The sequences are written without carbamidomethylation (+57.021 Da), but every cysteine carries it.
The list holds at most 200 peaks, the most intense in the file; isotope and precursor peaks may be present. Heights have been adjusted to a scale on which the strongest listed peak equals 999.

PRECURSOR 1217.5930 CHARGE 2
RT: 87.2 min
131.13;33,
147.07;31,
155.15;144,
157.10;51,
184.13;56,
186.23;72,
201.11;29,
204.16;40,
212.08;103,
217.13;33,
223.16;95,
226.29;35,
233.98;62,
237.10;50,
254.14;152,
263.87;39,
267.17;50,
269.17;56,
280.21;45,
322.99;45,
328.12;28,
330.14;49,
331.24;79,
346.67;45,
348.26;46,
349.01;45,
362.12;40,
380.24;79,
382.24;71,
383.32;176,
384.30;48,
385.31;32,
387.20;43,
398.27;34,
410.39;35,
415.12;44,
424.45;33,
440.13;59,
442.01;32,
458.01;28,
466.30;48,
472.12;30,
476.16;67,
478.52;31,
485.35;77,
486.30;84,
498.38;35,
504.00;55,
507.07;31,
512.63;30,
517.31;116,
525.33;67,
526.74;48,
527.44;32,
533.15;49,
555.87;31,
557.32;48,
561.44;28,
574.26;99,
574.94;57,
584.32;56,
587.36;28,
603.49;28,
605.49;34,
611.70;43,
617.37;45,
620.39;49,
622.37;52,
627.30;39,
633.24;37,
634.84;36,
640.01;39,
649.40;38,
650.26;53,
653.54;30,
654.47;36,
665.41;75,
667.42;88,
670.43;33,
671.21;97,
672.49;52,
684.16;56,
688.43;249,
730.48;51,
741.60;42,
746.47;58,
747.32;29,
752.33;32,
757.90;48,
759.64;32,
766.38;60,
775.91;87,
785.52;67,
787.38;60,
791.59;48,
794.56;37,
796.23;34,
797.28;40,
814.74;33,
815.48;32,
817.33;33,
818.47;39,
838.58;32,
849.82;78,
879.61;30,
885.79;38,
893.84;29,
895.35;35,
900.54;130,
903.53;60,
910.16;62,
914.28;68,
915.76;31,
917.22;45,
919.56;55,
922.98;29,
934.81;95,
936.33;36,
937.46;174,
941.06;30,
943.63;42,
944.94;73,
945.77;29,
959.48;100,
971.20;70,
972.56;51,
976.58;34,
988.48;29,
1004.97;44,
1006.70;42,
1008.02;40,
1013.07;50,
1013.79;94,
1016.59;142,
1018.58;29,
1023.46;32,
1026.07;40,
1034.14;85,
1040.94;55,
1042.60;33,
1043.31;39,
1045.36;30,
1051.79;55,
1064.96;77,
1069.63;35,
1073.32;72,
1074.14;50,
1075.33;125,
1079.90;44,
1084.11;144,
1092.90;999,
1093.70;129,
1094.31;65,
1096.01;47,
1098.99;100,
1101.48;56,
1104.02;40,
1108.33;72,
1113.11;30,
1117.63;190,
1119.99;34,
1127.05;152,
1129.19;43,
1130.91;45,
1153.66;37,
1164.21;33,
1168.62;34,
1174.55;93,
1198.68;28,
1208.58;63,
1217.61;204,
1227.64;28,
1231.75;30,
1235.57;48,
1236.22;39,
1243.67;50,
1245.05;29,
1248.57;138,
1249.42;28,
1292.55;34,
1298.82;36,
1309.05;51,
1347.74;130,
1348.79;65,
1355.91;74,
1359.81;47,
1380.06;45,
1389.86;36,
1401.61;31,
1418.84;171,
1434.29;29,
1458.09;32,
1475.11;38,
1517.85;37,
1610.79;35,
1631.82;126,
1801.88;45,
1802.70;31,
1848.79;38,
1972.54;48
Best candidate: SYPGVEGLNVAVMGCIVNGPGESK - high, 99%
Precursor error: +1.9 ppm
Cleavages seen: 15 of 23
Taxon: Methylorubrum extorquens
Precursor neutral mass: 2433.171 Da
What each peak is: 1092.90 y(22)(2+), 688.43 y(7), 1117.63 y(11), 1418.84 y(14), 1016.59 b(10), 1248.57 y(12), 1347.74 y(13), 900.54 y(9), 1631.82 y(16), 517.31 y(5), 574.26 y(6), 223.16 a(2), 1174.55 y(23)(2+), 486.30 b(5)-H2O, 785.52 b(8)-H2O, 1348.79 y(13) 13C, 787.38 y(8), 330.14 b(3)-H2O, 557.32 y(6)-NH3, 348.26 b(3), 1801.88 y(18), 387.20 b(4)-H2O, 1517.85 y(15), 1069.63 b(11)-H2O, 1042.60 y(10)-H2O, 670.43 y(7)-H2O, 1802.70 y(18) 13C, 1249.42 y(12) 13C

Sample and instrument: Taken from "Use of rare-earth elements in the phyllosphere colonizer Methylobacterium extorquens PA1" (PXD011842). Sample source (organism): Methylorubrum extorquens PA1. Conditions of this sample: strain: PA1; material: bacterial cells. enzyme=trypsin. Data were collected with HCD fragmentation on Orbitrap Fusion. Fragment tolerance: 0.5 m/z.